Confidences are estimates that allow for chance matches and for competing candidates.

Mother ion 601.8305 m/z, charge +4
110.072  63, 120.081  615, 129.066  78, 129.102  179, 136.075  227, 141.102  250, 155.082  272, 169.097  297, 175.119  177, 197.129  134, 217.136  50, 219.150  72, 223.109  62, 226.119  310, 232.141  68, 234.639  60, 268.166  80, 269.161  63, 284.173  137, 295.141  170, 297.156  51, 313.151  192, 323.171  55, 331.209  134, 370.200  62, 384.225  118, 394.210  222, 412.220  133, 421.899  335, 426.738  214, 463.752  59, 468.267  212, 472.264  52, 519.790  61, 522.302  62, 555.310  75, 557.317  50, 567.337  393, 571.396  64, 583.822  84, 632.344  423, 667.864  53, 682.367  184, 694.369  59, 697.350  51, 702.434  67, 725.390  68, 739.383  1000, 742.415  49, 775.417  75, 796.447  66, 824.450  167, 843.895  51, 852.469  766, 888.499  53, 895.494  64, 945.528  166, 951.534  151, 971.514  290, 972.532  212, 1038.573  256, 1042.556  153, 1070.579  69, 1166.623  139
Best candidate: APVVDKDVFVAPGASVIGDVHVGR, 99%
Matched intensity: 76%
Backbone bonds with an ion: 19 of 23
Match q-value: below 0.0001
Species: Solanum lycopersicum
Measured neutral mass: 2403.293 Da
Residues whose order the peaks leave open: A1-P2, V4-D7
Peak identities:
* 110.072 = imm H
* 120.081 = imm F
* 129.066 = int(GA)
* 141.102 = a2
* 155.082 = int(PG)
* 169.097 = b2
* 175.119 = y1
* 197.129 = int(PV)
* 226.119 = int(APG)
* 232.141 = y2
* 234.639 = y4(2+)
* 268.166 = b3
* 284.173 = y5(2+)
* 297.156 = int(APGA)
* 313.151 = int(PGAS)
* 331.209 = y3
* 370.200 = y7(2+)
* 412.220 = int(PGASV)
* 421.899 = y13(3+)
* 426.738 = y8(2+)
* 468.267 = y4
* 519.790 = y10(2+)
* 555.310 = y11(2+)
* 567.337 = y5
* 583.822 = y12(2+)
* 632.344 = y13(2+)
* 667.864 = y14(2+)
* 682.367 = y6
* 725.390 = b7
* 739.383 = y7
* 824.450 = b8
* 852.469 = y8
* 951.534 = y9
* 971.514 = b9
* 1038.573 = y10
* 1070.579 = b10
* 1166.623 = y12

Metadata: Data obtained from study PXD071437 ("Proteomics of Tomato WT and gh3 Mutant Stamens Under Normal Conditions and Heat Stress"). Organism: Solanum lycopersicum. Sample details: strain: Micro-Tom; material: stamens from 10 mm floral buds. Enzyme: trypsin. The data come from Q Exactive.